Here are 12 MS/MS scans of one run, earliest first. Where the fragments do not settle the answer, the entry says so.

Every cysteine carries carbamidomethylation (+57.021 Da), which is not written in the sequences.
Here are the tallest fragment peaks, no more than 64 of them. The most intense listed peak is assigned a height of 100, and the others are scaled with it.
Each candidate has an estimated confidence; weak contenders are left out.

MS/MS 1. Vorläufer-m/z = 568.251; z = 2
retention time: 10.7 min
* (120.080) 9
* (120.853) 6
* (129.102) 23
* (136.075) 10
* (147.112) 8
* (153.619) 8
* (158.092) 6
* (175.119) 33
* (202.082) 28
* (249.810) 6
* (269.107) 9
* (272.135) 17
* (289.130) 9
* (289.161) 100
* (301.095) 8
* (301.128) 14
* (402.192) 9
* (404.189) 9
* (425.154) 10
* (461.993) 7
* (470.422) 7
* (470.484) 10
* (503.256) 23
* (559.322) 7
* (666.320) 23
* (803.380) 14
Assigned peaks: 136.075 imm. Y, 158.092 y1-NH3, 175.119 y1, 202.082 b2, 269.107 int MH, 272.135 y2-NH3, 289.161 y2, 301.128 int HY, 402.192 y6(2+), 404.189 y3, 503.256 y4, 666.320 y5, 803.380 y6
Leading candidate: SNMHYVN(deam)NR - almost certain, 98%
Modifications: deamidation on N7

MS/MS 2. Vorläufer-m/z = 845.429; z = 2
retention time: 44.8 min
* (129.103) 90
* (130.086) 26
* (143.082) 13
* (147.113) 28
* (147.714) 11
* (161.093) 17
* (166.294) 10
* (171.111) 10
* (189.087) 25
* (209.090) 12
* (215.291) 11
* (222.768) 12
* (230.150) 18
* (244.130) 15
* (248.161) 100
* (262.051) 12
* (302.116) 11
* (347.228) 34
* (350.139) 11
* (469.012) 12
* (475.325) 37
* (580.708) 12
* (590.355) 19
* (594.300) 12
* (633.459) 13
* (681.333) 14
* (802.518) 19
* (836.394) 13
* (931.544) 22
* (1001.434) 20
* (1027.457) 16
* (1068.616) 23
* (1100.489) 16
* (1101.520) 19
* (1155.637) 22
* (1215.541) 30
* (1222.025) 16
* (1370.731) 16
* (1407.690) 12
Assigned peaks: 129.103 y1-H2O, 130.086 y1-NH3, 147.113 y1, 161.093 a2, 189.087 b2, 230.150 y2-H2O, 244.130 int DK, 248.161 y2, 302.116 b3-H2O, 347.228 y3, 475.325 y4, 590.355 y5, 931.544 y8, 1001.434 b10, 1068.616 y9, 1155.637 y10, 1215.541 b12, 1370.731 y13
Leading candidate: STMGSASHELVDKVTK - almost certain, 99%
Modifications: none

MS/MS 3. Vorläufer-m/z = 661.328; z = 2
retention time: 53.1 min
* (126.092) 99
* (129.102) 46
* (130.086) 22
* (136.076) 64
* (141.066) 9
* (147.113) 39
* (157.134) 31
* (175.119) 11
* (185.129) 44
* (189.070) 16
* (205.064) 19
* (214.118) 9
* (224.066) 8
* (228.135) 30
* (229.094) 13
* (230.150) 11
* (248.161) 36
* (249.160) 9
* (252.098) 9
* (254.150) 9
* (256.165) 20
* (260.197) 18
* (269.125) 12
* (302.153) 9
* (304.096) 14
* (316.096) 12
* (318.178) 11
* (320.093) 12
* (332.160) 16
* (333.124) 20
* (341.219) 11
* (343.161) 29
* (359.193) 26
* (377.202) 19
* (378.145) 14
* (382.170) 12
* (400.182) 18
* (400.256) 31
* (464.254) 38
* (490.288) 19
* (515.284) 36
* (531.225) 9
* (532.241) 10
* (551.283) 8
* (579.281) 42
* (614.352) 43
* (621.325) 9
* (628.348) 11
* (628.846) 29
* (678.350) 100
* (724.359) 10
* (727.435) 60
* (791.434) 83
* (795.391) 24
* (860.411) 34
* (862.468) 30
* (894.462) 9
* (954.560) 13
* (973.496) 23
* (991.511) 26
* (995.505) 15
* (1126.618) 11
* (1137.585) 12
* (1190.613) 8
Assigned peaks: no assignments
Leading candidate: no peptide assigned

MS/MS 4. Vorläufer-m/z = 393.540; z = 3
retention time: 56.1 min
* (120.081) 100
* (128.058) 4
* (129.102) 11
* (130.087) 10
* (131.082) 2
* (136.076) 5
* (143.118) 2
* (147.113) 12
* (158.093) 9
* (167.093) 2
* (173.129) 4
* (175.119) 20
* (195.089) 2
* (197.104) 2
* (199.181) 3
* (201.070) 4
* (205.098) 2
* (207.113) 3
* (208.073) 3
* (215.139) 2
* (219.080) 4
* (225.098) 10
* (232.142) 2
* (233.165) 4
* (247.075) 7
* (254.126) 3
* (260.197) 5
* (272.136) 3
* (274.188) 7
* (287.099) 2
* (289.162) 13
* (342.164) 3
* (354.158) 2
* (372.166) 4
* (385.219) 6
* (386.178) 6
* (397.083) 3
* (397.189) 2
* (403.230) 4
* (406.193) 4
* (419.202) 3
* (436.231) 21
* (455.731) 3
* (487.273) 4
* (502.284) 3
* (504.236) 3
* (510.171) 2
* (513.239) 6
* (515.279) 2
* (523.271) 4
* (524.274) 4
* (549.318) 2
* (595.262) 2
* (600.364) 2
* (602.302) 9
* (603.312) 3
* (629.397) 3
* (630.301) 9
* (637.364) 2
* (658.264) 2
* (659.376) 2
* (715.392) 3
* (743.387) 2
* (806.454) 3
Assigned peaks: 120.081 imm. F, 129.102 y1-H2O, 130.087 y1-NH3, 147.113 y1, 207.113 a2, 260.197 y2, 287.099 int GDN, 354.158 b3-H2O, 372.166 b3, 659.376 y6, 806.454 y7
Leading candidate: FSHFGDNLLK with an M+1 precursor - about even, 45%

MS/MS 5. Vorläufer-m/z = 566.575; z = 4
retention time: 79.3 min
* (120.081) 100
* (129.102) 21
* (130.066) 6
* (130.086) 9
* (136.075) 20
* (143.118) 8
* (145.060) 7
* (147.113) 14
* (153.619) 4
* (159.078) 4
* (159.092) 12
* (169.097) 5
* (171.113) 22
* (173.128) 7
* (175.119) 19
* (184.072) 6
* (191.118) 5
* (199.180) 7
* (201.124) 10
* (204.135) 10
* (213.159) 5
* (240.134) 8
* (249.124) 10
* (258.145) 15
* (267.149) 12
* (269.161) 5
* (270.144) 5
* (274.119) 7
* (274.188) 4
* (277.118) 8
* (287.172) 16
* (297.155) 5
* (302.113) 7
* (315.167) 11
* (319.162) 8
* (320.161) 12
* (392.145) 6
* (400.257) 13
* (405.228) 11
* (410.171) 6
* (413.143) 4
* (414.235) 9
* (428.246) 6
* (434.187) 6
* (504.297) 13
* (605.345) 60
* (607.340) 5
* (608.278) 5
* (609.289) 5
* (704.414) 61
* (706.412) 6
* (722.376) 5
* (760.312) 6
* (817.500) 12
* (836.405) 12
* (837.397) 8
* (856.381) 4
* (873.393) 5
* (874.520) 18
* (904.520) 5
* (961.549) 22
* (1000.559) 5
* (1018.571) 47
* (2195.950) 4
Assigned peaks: 136.075 imm. Y, 175.119 y1, 240.134 int IGS-H2O, 258.145 int IGS, 274.188 y2, 315.167 int IGSG, 405.228 y3, 504.297 y4, 605.345 y5, 704.414 y6, 817.500 y7, 874.520 y8, 961.549 y9, 1000.559 y10-H2O, 1018.571 y10
Leading candidate: AANVALIGYEKIGSGLVTVMVR with an M+2 precursor - highly likely, 90%
Modifications: none

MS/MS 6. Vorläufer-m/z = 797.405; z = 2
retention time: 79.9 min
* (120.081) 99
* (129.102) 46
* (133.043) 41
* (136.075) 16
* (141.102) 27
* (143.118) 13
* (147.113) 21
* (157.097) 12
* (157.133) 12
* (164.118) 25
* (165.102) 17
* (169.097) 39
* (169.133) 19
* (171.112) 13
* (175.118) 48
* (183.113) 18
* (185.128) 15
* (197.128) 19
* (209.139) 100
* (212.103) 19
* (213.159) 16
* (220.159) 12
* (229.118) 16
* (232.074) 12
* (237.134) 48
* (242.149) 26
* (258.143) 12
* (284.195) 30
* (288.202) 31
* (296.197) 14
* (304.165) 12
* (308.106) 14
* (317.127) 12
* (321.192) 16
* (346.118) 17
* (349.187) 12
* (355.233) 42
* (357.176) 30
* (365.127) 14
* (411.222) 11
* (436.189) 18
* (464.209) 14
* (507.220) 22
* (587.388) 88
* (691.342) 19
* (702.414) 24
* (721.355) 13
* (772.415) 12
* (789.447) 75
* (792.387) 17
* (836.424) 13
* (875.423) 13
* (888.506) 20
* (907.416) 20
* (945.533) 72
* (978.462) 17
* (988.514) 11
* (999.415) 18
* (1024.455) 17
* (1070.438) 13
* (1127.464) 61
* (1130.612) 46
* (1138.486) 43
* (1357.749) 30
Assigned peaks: 120.081 imm. F, 129.102 a2, 133.043 imm. C(cam), 157.097 b2, 175.118 y1, 288.202 y2, 304.165 b3, 346.118 int CGQ, 365.127 int GFC, 587.388 y5, 702.414 y6, 772.415 y7-NH3, 789.447 y7, 888.506 y8, 945.533 y9, 1130.612 y11
Leading candidate: VGFCGQGVSN(deam)SVILR - almost certain, 98%
Modifications: deamidation on N10

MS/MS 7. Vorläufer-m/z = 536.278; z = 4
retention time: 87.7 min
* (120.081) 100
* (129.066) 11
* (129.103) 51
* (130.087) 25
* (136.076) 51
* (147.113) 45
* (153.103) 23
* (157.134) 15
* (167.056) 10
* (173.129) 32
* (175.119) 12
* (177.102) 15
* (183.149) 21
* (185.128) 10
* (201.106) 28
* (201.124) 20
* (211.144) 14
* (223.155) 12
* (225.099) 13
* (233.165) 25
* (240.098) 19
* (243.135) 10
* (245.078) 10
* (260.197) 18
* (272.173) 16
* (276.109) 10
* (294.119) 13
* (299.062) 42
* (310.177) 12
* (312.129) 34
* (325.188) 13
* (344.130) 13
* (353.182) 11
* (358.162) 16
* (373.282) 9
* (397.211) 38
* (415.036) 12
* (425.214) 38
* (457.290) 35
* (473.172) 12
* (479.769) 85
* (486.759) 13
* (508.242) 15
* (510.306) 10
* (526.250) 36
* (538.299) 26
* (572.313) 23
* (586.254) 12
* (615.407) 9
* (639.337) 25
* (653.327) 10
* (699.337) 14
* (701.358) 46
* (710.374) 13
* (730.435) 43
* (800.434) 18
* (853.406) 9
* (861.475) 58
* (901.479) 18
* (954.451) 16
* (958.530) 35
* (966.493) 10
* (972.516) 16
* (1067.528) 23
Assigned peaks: 120.081 imm. F, 136.076 imm. Y, 153.103 y4(3+), 175.119 y1, 233.165 a2, 272.173 y2, 457.290 y4, 486.759 y9(2+), 572.313 y5, 701.358 y6, 800.434 y7, 853.406 b7, 901.479 y8, 972.516 y9
Leading candidate: IFKEN(deam)GYGFLATVEDGKPR - highly likely, 85%
Modifications: deamidation on N5

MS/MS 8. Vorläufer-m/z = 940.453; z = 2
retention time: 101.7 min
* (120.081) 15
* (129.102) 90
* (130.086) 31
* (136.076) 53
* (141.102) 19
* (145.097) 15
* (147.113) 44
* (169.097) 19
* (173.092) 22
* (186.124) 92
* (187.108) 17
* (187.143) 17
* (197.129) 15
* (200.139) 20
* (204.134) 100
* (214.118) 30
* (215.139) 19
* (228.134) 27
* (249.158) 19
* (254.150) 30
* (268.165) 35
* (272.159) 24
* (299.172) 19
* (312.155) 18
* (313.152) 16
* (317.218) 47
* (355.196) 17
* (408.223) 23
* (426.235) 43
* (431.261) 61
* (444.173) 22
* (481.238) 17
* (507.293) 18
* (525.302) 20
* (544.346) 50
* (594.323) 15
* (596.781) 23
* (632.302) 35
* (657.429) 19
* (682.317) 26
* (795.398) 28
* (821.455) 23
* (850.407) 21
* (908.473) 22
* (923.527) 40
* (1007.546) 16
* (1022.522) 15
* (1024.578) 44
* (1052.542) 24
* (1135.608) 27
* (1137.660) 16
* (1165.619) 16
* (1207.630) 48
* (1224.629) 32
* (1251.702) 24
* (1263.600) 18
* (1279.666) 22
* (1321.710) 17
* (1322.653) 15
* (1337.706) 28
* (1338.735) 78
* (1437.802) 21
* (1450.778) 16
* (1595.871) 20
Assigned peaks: 129.102 y1-H2O, 130.086 y1-NH3, 136.076 imm. Y, 147.113 y1, 186.124 a2, 214.118 b2, 444.173 b4, 795.398 y6, 908.473 y7, 1207.630 y10, 1322.653 y11
Leading candidate: NVDDIDPTTIDQYIEK with an M+1 precursor - highly likely, 90%
Modifications: none

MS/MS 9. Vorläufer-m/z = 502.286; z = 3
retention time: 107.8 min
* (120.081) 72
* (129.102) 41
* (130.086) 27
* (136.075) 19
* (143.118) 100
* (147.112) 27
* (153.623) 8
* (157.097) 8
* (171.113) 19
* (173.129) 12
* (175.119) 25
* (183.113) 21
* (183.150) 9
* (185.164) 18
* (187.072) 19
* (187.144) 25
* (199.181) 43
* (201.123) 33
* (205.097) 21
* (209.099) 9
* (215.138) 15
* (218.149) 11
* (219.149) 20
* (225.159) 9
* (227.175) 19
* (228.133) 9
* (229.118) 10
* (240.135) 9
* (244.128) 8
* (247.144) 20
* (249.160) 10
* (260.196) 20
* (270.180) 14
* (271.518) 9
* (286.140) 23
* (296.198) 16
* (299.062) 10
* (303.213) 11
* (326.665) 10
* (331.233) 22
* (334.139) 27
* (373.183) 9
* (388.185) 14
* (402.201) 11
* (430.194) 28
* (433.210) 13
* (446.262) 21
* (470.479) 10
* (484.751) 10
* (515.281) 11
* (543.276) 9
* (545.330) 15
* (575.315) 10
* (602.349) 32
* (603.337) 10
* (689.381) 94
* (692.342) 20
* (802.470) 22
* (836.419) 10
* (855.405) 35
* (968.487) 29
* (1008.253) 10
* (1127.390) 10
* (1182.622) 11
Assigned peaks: 120.081 imm. F, 129.102 y1-H2O, 130.086 y1-NH3, 143.118 a2, 147.112 y1, 171.113 b2, 244.128 int SGV, 260.196 y2, 270.180 b3, 286.140 int GEV, 331.233 y3, 334.139 int FGE, 433.210 int VFGE, 446.262 y4, 545.330 y5, 602.349 y6, 689.381 y7, 802.470 y8
Leading candidate: GIVFGEVISGVDAIK with an M+1 precursor - almost certain, 99%
Modifications: none

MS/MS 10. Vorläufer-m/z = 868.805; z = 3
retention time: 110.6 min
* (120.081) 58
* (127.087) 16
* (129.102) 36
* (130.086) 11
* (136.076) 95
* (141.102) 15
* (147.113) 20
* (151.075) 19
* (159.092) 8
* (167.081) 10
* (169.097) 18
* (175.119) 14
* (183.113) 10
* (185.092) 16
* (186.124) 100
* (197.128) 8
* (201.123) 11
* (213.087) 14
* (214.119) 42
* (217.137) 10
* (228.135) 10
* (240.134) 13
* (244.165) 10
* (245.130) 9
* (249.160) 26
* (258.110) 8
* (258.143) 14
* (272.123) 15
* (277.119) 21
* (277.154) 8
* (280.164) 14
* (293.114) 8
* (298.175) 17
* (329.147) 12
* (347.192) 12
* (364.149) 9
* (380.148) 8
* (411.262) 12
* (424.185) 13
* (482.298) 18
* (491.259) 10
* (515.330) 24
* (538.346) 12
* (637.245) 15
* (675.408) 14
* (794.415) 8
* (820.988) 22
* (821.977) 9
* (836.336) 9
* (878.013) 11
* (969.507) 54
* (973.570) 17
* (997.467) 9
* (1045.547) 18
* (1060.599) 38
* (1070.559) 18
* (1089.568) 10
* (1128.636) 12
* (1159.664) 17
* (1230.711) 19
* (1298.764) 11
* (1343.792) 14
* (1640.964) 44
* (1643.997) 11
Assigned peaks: 136.076 imm. Y, 175.119 y1, 186.124 a2, 214.119 b2, 240.134 int AVS-H2O, 258.143 int AVS, 272.123 int EAA, 280.164 int IPS-H2O, 298.175 int IPS, 329.147 b3, 364.149 int YEA, 380.148 int SYE, 411.262 int IPSL, 482.298 int PSLLA, 538.346 y4, 675.408 y5, 820.988 y15(2+), 973.570 y8, 1060.599 y9, 1159.664 y10, 1230.711 y11, 1343.792 y12, 1640.964 y15
Leading candidate: NVDSYEAAIPSLLAVSAVQHHLIR with an M+1 precursor - highly likely, 90%
Modifications: none

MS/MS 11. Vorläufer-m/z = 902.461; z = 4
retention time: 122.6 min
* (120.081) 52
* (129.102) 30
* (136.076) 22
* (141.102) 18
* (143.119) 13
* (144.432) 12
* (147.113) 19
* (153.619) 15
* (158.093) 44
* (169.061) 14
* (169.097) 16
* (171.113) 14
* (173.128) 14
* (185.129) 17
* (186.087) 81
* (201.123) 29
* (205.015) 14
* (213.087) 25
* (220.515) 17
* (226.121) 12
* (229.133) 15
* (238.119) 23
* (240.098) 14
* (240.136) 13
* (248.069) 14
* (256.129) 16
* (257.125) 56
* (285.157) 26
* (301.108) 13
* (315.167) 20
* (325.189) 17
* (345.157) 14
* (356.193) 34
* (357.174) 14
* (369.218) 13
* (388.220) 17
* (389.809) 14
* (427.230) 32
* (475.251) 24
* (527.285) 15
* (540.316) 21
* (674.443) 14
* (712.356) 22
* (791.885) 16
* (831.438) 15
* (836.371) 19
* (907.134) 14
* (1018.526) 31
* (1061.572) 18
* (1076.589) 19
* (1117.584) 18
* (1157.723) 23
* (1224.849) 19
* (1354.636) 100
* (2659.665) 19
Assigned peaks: 129.102 y1-H2O, 147.113 y1, 158.093 a2, 169.061 b2-NH3, 186.087 b2, 229.133 a3, 238.119 int PAS-H2O, 240.098 b3-NH3, 256.129 int PAS, 257.125 b3, 325.189 int NIP, 356.193 b4, 427.230 b5, 540.316 b6, 1354.636 y11
Leading candidate: NAAVAILPASILASSGICSIDNIPDIEDVHCIEK with an M+1 precursor - about even, 55%

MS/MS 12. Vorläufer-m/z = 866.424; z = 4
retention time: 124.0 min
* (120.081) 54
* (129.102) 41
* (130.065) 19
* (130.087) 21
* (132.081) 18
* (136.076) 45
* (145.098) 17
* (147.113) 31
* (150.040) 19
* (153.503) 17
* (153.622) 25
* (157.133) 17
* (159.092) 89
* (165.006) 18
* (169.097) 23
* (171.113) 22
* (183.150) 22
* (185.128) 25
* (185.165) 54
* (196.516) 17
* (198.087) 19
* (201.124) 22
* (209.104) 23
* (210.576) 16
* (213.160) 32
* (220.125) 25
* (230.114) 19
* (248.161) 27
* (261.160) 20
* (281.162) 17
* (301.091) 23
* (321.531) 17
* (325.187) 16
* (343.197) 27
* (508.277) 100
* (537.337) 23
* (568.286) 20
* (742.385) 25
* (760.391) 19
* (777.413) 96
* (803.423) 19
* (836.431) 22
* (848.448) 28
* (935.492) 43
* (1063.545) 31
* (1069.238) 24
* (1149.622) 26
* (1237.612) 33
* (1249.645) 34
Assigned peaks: 120.081 imm. F, 129.102 y1-H2O, 130.087 y1-NH3, 136.076 imm. Y, 147.113 y1, 157.133 int IA-CO, 159.092 imm. W, 169.097 int AP, 185.128 int IA, 185.165 a2, 201.124 int VT, 213.160 b2, 230.114 int TQ, 248.161 y2, 261.160 int LF, 325.187 int TQL-H2O, 343.197 int TQL, 508.277 y4, 537.337 b5-H2O, 760.391 y7-NH3, 777.413 y7, 848.448 y8, 935.492 y9, 1063.545 y11, 1237.612 b11
Leading candidate: LVTQLFGDTMMIANATGCSSIWGASAPATPYTK with an M+2 precursor - highly likely, 85%
Modifications: only the fixed ones

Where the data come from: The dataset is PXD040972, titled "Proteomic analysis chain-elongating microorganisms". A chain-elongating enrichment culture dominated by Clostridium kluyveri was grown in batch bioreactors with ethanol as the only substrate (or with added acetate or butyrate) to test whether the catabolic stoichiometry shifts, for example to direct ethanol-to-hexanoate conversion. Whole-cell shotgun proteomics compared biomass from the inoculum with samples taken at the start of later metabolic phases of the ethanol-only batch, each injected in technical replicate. Conditions of this sample: organism: Clostridium kluyveri-dominated enrichment culture; material: cell pellet; medium: mineral medium. Digested with trypsin. Acquired on Q Exactive with HCD.